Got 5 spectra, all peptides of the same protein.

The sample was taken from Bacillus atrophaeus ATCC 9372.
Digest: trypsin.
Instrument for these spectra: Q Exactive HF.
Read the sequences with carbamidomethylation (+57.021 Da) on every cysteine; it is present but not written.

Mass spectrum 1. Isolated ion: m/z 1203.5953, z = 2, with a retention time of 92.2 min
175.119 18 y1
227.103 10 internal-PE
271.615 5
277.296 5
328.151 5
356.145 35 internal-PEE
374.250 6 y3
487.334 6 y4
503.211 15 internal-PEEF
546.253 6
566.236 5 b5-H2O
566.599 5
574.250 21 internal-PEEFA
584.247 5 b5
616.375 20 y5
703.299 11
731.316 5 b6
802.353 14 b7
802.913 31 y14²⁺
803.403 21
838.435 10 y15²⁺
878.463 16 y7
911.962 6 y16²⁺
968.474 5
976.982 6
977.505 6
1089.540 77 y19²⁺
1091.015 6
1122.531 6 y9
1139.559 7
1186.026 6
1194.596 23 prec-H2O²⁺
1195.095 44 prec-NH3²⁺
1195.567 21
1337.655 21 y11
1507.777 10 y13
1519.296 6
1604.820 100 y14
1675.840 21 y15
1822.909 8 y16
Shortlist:
#1 EVPEEFAPGISKEDFDEIAKR - 99%

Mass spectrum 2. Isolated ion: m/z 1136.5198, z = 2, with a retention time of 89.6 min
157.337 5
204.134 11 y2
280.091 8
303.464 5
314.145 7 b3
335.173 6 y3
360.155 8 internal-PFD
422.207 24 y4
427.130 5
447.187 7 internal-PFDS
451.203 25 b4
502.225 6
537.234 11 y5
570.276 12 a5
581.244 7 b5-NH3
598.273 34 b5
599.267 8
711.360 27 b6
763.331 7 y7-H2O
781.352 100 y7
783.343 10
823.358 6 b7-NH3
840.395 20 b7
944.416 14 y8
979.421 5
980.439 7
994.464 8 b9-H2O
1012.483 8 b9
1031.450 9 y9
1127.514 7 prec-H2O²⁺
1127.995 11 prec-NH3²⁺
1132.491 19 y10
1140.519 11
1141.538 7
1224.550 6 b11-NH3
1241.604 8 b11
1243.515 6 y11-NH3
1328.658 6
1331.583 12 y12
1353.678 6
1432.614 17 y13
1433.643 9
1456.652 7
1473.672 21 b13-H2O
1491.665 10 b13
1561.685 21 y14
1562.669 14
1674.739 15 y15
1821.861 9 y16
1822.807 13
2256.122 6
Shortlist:
#1 NAQHFIETAQTSYPFDSMGK - 99%

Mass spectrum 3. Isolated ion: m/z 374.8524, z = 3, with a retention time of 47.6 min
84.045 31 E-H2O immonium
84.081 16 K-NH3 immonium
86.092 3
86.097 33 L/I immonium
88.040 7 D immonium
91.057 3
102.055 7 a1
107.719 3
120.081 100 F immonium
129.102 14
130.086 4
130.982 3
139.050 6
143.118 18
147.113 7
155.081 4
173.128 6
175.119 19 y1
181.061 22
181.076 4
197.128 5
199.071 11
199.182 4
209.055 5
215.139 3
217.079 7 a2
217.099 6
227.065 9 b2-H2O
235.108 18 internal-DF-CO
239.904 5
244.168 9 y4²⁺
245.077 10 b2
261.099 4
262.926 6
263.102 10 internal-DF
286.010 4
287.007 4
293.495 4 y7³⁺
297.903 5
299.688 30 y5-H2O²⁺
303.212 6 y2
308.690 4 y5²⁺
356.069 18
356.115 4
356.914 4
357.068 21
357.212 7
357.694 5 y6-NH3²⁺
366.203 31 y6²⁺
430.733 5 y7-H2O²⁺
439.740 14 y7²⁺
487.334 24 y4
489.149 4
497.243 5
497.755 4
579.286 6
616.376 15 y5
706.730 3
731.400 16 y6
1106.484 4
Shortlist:
#1 EDFDEIAKR - 99%

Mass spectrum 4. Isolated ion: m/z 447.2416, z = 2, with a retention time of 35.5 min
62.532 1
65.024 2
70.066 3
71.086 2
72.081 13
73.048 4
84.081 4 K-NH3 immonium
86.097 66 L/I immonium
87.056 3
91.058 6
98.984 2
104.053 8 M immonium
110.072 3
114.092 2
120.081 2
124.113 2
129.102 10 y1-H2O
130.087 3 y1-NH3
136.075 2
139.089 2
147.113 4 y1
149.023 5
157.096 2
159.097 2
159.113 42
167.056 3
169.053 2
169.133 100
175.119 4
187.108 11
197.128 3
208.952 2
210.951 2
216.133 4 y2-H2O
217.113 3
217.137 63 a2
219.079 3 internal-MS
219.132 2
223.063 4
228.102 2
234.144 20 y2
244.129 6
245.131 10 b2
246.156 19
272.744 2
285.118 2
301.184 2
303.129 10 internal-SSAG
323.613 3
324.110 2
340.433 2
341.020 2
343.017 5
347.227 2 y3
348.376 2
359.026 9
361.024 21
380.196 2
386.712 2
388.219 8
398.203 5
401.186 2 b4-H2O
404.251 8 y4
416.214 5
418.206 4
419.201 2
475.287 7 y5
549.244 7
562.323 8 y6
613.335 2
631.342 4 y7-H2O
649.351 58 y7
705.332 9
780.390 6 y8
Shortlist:
#1 LMSSAGISK - 99%

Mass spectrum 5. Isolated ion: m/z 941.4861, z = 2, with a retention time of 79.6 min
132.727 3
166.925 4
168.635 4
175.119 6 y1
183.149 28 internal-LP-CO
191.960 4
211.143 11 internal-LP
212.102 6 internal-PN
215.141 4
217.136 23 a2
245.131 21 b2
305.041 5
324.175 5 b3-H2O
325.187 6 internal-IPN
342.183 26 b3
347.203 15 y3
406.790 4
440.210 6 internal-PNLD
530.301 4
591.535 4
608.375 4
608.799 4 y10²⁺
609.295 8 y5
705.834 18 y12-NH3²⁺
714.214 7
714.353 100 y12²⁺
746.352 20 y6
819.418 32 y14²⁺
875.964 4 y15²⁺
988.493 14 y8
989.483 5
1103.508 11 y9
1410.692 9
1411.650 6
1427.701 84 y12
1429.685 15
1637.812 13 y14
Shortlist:
#1 MLPIPNLDNKHFDTAR - 99%

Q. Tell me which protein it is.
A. Manganese (Mn) catalase (BATR1942_04810, A0ABM5LVJ7).

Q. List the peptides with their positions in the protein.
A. NAQHFIETAQTSYPFDSMGK (107-126), MLPIPNLDNKHFDTAR (202-217), EVPEEFAPGISKEDFDEIAKR (271-291), EDFDEIAKR (283-291), LMSSAGISK (292-300).

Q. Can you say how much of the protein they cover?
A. A total of 66 of 302 residues (22%).